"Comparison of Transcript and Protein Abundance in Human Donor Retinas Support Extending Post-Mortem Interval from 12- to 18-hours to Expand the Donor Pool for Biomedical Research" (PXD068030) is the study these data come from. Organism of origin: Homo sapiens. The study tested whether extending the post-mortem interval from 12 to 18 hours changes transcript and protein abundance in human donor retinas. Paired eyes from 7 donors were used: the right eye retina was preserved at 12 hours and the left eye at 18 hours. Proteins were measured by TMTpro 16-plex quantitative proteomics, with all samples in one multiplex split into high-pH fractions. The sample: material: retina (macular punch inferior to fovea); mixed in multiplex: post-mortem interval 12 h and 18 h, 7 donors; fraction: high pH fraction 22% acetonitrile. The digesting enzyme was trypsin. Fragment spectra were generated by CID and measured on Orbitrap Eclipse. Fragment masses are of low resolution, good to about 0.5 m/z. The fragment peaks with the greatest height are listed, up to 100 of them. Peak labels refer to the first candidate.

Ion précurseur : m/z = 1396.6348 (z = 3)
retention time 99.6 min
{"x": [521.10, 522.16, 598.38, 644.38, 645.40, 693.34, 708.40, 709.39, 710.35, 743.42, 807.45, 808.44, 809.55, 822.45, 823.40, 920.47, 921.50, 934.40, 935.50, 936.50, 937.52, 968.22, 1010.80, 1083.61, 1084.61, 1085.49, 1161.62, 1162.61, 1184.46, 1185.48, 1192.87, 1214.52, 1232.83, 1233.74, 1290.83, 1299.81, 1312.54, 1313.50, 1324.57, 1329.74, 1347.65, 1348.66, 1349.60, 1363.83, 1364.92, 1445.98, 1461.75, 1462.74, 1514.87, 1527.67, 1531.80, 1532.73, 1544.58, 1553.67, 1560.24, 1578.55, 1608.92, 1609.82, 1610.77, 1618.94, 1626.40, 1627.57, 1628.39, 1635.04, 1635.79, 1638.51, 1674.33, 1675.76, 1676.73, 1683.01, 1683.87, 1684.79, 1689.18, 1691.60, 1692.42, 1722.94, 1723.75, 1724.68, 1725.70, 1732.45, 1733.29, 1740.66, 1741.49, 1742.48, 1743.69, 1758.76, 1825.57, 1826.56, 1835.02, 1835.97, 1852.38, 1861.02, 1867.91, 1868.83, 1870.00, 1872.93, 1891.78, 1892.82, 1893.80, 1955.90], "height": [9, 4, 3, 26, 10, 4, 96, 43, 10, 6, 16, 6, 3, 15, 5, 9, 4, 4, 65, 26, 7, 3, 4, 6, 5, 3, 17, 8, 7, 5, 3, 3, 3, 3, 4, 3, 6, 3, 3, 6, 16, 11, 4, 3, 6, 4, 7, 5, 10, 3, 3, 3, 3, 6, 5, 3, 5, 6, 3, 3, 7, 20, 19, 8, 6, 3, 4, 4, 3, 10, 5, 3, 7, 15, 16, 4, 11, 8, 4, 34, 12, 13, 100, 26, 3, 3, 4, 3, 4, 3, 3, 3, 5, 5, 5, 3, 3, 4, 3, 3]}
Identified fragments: y6 (708.40), y7 +V (807.45), y8 +L (920.47), y9 +Y (1083.61), y13 (1531.80), y15 +GS (1675.76), y17 +SE (1891.78), y24(2+) (1290.83), y29(2+) (1627.57), b3 +(tmtpro)-C(cam)VE (693.34), b4 +E (822.45), b5 +L (935.50), b7 +PE (1161.62), b8 +W (1347.65), b9 +N (1461.75), b10 +F (1608.92), b11 +D (1723.75), b13 +GS (1867.91), b26(2+) (1635.04), b27(2+) +L (1691.60), b28(2+) +V (1740.66), y6+i (709.39), y7+i (808.44), b4+i (823.40), y8+i (921.50), b5+i (936.50), y9+i (1084.61), b7+i (1162.61), b8+i (1348.66), b9+i (1462.74), y13+i (1532.73), y15+i (1676.73), b11+i (1724.68), b13+i (1868.83), y17+i (1892.82)
Best candidate: (tmtpro)-C(cam)VEELPEWNFDGSSTLQSEGSN(deam)SDMYLVPAAM(ox)FR
Conf.: 0.75
Also possible: (tmtpro)-C(cam)VEELPEWNFDGSSTLQSEGSN(deam)SDMYLVP(ox)AAMFR - 0.10
Protein: Glutamine synthetase (GLUL, P15104)
Taxon: Homo sapiens
Measured neutral mass: 4186.883 Da